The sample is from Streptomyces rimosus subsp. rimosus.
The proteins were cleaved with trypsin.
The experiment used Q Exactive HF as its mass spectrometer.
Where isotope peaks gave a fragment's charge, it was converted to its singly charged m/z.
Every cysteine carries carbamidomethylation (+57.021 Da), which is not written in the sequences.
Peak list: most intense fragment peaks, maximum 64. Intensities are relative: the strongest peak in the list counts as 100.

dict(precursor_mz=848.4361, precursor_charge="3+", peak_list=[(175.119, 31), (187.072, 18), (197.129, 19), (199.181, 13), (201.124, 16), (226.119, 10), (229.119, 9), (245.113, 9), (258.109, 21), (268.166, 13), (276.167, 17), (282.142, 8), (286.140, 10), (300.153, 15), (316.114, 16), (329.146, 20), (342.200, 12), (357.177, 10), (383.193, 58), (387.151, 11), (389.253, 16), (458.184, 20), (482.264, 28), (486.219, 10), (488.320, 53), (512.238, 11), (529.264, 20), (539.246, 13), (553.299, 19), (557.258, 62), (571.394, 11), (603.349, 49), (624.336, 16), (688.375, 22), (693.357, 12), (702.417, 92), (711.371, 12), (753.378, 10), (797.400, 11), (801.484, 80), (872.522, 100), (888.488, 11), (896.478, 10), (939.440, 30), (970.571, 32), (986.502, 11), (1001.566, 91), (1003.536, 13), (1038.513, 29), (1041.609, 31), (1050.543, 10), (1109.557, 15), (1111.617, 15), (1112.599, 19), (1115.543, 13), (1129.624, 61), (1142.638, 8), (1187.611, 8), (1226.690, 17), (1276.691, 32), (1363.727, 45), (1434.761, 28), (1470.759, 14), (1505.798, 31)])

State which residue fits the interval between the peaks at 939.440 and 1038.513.
The residue mass of valine (V) is 99.068, which matches the gap of 99.073.

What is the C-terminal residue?
R, arginine.

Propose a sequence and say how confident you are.
1. AAGEEVPVADVAASFQEAVVDVLTR (prob. 99%)

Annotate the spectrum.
[(175.119, "y1"), (187.072, "int GE"), (197.129, "int VP"), (201.124, "int EV-CO"), (229.119, "int EV"), (258.109, "int QE"), (268.166, "int PVA"), (276.167, "y2"), (286.140, "int VAD"), (316.114, "int GEE"), (329.146, "b4"), (357.177, "int ADVA"), (383.193, "int PVAD"), (387.151, "int AGEE"), (389.253, "y3"), (482.264, "int PVADV"), (488.320, "y4"), (529.264, "a6"), (539.246, "b6-H2O"), (553.299, "int PVADVA"), (557.258, "b6"), (603.349, "y5"), (702.417, "y6"), (753.378, "b8"), (801.484, "y7"), (872.522, "y8"), (939.440, "b10"), (1001.566, "y9"), (1038.513, "b11"), (1109.557, "b12"), (1111.617, "y10-H2O"), (1112.599, "y10-NH3"), (1129.624, "y10"), (1276.691, "y11"), (1363.727, "y12"), (1434.761, "y13"), (1505.798, "y14")]